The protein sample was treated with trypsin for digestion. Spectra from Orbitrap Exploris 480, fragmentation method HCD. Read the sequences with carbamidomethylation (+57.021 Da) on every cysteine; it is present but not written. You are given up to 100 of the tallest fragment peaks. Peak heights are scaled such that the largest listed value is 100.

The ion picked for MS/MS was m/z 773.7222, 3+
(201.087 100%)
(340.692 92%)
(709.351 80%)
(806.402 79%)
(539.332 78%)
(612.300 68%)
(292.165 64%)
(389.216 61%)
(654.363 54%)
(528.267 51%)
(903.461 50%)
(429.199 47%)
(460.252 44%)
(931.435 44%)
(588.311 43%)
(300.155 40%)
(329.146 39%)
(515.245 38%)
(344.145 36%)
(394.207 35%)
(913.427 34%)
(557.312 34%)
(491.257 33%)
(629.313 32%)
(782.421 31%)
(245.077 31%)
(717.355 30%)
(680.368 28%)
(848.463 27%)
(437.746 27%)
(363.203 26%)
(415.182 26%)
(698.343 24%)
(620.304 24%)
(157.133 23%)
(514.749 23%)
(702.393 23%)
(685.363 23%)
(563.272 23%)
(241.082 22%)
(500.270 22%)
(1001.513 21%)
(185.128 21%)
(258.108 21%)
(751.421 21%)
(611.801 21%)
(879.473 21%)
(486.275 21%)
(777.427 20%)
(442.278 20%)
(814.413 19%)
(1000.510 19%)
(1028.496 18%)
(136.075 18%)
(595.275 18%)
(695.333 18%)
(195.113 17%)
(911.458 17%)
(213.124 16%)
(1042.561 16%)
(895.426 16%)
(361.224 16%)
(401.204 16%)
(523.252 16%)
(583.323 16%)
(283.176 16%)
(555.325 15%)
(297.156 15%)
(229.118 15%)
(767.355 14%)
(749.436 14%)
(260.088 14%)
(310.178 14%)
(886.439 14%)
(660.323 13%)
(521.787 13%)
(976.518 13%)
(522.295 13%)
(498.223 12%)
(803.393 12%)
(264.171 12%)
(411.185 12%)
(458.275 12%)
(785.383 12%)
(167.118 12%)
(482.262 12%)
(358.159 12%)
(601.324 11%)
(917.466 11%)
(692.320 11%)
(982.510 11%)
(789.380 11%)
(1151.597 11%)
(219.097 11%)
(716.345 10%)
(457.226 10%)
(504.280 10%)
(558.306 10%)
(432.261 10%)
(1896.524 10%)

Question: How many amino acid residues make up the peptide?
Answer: It contains 23 residues.

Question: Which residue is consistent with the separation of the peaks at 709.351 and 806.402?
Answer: The match is proline (P): gap 97.051, residue mass 97.053.

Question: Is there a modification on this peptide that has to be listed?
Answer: No reportable modification.

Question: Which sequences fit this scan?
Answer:
* ALDEVTSSQPPPPPPPPPPAQEA 99%

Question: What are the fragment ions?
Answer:
ion	m/z
a_2	157.133
b_2-H2O	167.118
b_2	185.128
y_2-H2O	201.087
y_2	219.097
PPP internal	292.165
PAQ internal	297.156
b_3	300.155
y_3-H2O	329.146
DEV internal	344.145
LDE internal	358.159
PPPA internal	363.203
PPPP internal	389.216
PPAQ internal	394.207
a_4	401.204
b_4-H2O	411.185
b_4	429.199
LDEV internal	457.226
PPPPA internal	460.252
y_5-NH3	498.223
a_5	500.270
y_5	515.245
PPAQE internal	523.252
b_5	528.267
PPPPPA internal	557.312
PPPPPP internal	583.323
PPPPAQ internal	588.311
y_6-NH3	595.275
y_6	612.300
PPPAQE internal	620.304
b_6	629.313
y_7-NH3	692.320
b_7-H2O	698.343
y_7	709.351
b_7	716.345
y_8-NH3	789.380
y_8	806.402
y_9-NH3	886.439
y_9	903.461
b_9-H2O	913.427
b_9	931.435
y_10-H2O	982.510
y_10	1000.510
y_10 M+1	1001.513
b_10	1028.496